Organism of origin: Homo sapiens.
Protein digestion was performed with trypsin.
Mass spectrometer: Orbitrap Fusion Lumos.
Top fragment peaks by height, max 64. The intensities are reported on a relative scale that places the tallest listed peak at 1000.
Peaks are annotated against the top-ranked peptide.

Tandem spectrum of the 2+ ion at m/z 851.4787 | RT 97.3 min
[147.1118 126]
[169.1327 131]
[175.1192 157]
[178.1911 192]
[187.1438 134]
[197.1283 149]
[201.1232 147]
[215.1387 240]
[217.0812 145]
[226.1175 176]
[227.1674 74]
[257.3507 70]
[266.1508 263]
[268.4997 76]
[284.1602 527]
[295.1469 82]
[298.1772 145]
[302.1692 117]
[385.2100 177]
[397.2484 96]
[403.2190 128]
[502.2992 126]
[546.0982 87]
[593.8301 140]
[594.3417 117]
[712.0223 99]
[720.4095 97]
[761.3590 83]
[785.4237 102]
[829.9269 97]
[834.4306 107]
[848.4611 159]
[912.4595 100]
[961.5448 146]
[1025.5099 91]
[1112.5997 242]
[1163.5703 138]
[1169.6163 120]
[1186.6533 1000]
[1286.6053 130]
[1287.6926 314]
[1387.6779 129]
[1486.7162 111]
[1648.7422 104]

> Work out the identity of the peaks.
y1 +K (147.1118), y4 +NLQ (502.2992), y6 +AF (720.4095), y7 +Q (848.4611), y8 +I (961.5448), y10 +PQ (1186.6533), y10++ (593.8301), y11 +T (1287.6926), b2 +IS (201.1232), b3 +T (302.1692), y10-NH3 (1169.6163), b3-H2O (284.1602), b4-H2O (397.2484), internal-TI-CO (187.1438), internal-TI-H2O (197.1283), internal-TI (215.1387), internal-PQ (226.1175), internal-STIT (403.2190)

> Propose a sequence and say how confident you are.
ISTITPQIQAFNLQK
Confidence: secure, 99%